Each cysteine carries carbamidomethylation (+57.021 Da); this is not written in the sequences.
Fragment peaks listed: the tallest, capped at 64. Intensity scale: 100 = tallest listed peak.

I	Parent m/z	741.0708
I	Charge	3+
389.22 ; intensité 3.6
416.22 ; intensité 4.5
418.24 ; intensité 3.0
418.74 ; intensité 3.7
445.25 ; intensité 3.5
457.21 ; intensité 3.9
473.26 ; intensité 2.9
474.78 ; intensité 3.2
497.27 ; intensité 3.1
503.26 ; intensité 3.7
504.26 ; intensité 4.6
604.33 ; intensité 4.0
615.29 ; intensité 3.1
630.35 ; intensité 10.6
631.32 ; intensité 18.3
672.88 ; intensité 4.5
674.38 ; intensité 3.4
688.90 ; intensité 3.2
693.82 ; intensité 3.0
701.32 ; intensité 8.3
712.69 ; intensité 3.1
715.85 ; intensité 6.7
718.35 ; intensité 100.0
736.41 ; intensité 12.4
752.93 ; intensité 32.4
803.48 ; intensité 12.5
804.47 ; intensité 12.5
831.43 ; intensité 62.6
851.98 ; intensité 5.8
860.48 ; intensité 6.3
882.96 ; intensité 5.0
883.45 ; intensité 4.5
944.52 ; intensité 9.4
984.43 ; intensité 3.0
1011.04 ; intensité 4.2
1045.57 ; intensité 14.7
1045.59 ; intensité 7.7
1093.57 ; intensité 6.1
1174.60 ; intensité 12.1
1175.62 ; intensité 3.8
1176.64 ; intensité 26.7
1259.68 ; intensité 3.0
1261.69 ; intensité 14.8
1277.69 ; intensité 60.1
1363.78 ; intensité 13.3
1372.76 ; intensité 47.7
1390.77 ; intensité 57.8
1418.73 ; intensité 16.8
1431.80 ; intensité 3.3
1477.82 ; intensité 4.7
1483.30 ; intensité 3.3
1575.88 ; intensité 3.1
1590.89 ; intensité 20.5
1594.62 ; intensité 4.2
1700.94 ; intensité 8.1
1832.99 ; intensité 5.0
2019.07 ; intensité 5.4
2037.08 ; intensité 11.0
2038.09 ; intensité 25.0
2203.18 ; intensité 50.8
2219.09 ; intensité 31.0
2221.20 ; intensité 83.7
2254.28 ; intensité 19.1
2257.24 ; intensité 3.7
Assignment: ALPGHLK[hydroxyisobutyryl]PFETLLSQNQGGK
Confidence: strong
Not ruled out: none close
Elemental formula: C100H161N27O30; Calculated monoisotopic mass: 2220.1903 Da; Error: +0.1 ppm; Matched intensity: 68%; Cleavages seen: 10 of 19; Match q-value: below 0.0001; Neutral mass: 2220.191 Da; Stretches of unproven order: A1-L2, P3-K7, P8-F9, Q17-K20
Interpreted peaks: 718.35 is y7+; 2221.20 is parent+; 831.43 is y8+; 1277.69 is b11+; 1390.77 is b12+; 1372.76 is b12-H2O+; 1176.64 is b10+; 2038.09 is y18+ 13C; 1590.89 is b14+; 631.32 is y6+; 1418.73 is y13+; 1045.57 is y10+; 804.47 is b7+ 13C; 803.48 is b7+; 1174.60 is y11+; 2037.08 is y18+; 630.35 is b11-H2O++; 944.52 is y9+; 701.32 is y7-NH3+; 1700.94 is b15-H2O+; 2019.07 is y18-H2O+; 1832.99 is b16+; 416.22 is y8++; 503.26 is y5+; 389.22 is y4+; 1259.68 is b11-H2O+

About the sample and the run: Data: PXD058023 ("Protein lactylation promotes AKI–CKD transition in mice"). Material from Mus musculus was analysed. The sample: material: kidney. Protein digestion was performed with trypsin. Tandem mass spectra were obtained on timsTOF Pro. Multiply charged fragments may be listed at their singly charged m/z, since the data were charge-deconvoluted.